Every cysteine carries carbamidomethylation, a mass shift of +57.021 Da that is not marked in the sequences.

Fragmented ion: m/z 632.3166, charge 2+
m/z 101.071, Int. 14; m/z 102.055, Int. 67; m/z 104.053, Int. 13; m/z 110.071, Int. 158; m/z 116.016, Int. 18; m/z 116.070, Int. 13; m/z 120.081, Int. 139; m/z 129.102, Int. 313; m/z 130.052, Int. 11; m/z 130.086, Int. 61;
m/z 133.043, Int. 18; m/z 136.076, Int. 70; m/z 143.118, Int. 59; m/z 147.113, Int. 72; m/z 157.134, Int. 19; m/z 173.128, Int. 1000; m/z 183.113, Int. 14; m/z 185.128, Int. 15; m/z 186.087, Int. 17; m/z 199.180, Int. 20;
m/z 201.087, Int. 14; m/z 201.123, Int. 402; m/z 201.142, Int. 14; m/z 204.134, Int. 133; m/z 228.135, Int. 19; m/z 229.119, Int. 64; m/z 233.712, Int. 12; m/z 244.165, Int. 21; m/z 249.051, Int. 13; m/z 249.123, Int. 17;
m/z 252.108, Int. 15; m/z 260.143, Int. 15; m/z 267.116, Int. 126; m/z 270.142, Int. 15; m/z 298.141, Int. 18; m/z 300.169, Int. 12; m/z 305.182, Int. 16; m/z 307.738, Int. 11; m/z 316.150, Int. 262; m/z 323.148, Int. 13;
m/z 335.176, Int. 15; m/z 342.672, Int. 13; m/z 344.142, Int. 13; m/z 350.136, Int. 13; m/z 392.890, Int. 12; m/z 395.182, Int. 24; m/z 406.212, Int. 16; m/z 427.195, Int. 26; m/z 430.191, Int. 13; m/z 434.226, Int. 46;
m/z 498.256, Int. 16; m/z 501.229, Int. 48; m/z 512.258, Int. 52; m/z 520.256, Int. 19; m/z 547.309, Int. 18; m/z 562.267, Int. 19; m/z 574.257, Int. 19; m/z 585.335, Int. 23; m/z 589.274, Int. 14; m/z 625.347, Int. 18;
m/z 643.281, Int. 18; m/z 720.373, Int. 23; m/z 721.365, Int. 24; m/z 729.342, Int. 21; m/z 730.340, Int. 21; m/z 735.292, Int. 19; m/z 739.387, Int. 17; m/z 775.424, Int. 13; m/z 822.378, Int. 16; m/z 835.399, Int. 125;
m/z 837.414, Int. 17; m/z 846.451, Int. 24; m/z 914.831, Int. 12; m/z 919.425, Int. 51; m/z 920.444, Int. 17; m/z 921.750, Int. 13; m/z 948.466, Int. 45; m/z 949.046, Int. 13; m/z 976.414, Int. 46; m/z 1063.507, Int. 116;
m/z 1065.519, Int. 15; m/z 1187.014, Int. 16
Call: SLDIDSLNAMKG - high, 99%
PTMs: none
Chemical formula: C52H90N14O20S
Matched intensity: 52%
Backbone bonds with an ion: 8 of 11
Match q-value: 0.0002
Source protein: NADH-quinone oxidoreductase subunit K (nuoK, O25860)
Taxon: Helicobacter pylori
Neutral mass: 1262.619 Da
Residues the ladder does not order: S1-L2, S6-L7, K11-G12
What each peak is: 104.053 immonium M, 173.128 a2, 183.113 b2-18, 186.087 NA internal, 201.123 b2, 204.134 y2, 228.135 LN internal, 229.119 LD internal, 260.143 MK internal, 298.141 b3-18, 316.150 b3, 335.176 y3, 344.142 DID internal, 406.212 y4, 430.191 DSLN internal, 520.256 y5, 720.373 y7, 835.399 y8, 1063.507 y10

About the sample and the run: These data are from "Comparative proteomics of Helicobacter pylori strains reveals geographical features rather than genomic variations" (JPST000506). Sample details: organism: Helicobacter pylori. The digesting enzyme was trypsin.